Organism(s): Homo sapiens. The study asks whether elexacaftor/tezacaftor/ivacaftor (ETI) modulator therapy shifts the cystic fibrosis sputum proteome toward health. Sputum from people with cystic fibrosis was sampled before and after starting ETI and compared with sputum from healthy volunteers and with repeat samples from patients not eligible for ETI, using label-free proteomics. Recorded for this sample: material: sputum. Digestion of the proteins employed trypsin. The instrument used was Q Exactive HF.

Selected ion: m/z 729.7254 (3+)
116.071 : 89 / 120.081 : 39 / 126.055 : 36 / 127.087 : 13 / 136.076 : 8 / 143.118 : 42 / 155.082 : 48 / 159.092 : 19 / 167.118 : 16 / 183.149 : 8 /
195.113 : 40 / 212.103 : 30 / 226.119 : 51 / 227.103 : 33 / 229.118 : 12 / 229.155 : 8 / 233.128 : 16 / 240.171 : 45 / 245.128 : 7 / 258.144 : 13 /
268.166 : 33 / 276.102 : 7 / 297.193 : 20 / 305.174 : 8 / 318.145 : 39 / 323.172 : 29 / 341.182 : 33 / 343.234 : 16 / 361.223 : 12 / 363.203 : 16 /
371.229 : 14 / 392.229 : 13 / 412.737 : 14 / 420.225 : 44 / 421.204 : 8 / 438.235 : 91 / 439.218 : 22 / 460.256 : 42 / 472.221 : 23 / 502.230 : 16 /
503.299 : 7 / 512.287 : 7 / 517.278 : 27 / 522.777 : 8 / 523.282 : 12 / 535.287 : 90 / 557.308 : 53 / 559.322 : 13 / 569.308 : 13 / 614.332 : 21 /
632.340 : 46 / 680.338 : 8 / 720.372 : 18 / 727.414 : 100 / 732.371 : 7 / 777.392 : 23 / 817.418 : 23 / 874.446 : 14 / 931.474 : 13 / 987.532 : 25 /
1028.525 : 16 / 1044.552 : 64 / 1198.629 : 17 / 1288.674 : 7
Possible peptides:
1) [+57.0215]-IPPPPPAPYGPGIFPPPPPQP | 0.55
2) another sequence or form | 0.45
Peak assignments:
m/z 116.071: y1
m/z 120.081: F immonium
m/z 127.087: int GP-CO
m/z 136.076: Y immonium
m/z 143.118: a1
m/z 155.082: int GP
m/z 167.118: int PP-CO
m/z 195.113: int PP
m/z 212.103: int GPG
m/z 226.119: y2-H2O
m/z 227.103: y2-NH3
m/z 240.171: a2
m/z 245.128: int FP
m/z 268.166: b2
m/z 318.145: int PYG
m/z 323.172: y3-H2O
m/z 341.182: y3
m/z 363.203: int PPPA
m/z 420.225: y4-H2O
m/z 421.204: y4-NH3
m/z 438.235: y4
m/z 460.256: int PPPPA
m/z 472.221: int PYGPG
m/z 512.287: int PGIFP
m/z 517.278: int PPPPQ
m/z 535.287: y5
m/z 557.308: int PPPPPA
m/z 559.322: b5
m/z 614.332: int PPPPPQ
m/z 632.340: y6
m/z 727.414: b7
m/z 987.532: b9
m/z 1044.552: b10
m/z 1198.629: b12